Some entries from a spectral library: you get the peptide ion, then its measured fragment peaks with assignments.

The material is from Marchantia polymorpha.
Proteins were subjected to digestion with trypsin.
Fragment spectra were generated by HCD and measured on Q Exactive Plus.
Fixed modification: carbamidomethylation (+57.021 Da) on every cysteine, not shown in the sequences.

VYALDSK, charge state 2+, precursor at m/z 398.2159
<peaks>
[136.075, 100] Imm-Y
[235.144, 72] a2
[533.292, 67] y5
[234.144, 55] y2
[696.355, 39] y6
[129.102, 26] y1-H2O
[147.113, 26] y1
[349.170, 25] y3
[218.149, 20]
[462.256, 14] y4
[263.138, 14] b2
[130.086, 12] y1-NH3
[510.290, 12]
[235.109, 9] internal YA
[216.133, 7] y2-H2O
[300.155, 7] internal ALD
[169.060, 6]
[240.133, 6]
[157.133, 5] internal AL-CO
[102.055, 5]
[207.112, 5] internal YA-CO
[197.128, 5]
[185.128, 5] internal AL
[387.188, 4] internal ALDS
[331.160, 4] y3-H2O
[515.279, 4] y5-H2O
[463.219, 4] internal YALD
[388.702, 4]
[187.071, 4]
[120.081, 3]
[334.175, 3] b3
[136.086, 3]
[185.165, 3]
[152.071, 3]
[136.065, 3]
[381.211, 3]
[678.343, 3] y6-H2O
[203.065, 3] internal DS
[316.150, 2] internal LDS
[175.118, 2]
</peaks>
Assignment confidence: very high, 99%

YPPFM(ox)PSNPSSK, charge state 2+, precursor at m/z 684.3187
<peaks>
[602.787, 100] y11 2+
[233.128, 53] a2
[1107.515, 52] y10
[136.076, 43] Imm-Y
[1043.516, 36] y10-CH4SO
[716.357, 33] y7
[570.789, 31] y11-CH4SO 2+
[261.123, 31] b2
[815.437, 19]
[129.102, 19] y1-H2O
[147.113, 16] y1
[650.360, 16]
[554.261, 16] y10 2+
[242.149, 15]
[359.028, 15]
[429.089, 13]
[814.429, 13]
[863.386, 10] y8
[962.495, 9]
[418.230, 9] y4
[593.779, 9] y11-H2O 2+
[130.086, 9] y1-NH3
[355.070, 8]
[1125.558, 8]
[244.165, 7]
[392.163, 7] internal PFM(ox)
[197.129, 7]
[239.095, 7]
[522.261, 6] y10-CH4SO 2+
[652.296, 6]
[799.393, 6] y8-CH4SO
[245.129, 6] internal PF
[787.345, 6]
[1010.455, 5] y9
[408.220, 5]
[217.133, 5] internal PF-CO
[489.218, 5] internal PPFM(ox)
[358.177, 5] b3
[283.143, 5]
[234.146, 4] y2
</peaks>
Assignment confidence: very high, 99%